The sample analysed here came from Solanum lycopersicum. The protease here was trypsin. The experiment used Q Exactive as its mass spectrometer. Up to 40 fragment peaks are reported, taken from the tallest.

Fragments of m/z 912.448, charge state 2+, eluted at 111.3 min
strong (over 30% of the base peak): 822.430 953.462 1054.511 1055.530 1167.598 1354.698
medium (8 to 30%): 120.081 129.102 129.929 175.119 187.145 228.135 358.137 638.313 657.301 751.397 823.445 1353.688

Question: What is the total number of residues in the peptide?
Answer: 16 amino acid residues.

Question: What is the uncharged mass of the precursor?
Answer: Multiplying (m/z − 1.00728) by 2 gives a neutral mass of 1822.881 Da.

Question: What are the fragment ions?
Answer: y1 175.119; y6 638.313; y7 751.397; y8 822.430; y9 953.462; y10 1054.511; y11 1167.598; y12 1353.688; b2 228.135; b5 657.301; internal NDQ 358.137; immonium F 120.081

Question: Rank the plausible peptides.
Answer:
- LNDQWLTMALMGGFAR, probability 0.99

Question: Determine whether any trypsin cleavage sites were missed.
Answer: No.

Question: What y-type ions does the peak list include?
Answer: y1, y6, y7, y8, y9, y10, y11 and y12.

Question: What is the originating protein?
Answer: ATP synthase epsilon chain, chloroplastic (atpE, Q2MI94), residues 53 to 68.

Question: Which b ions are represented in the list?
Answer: b2 and b5.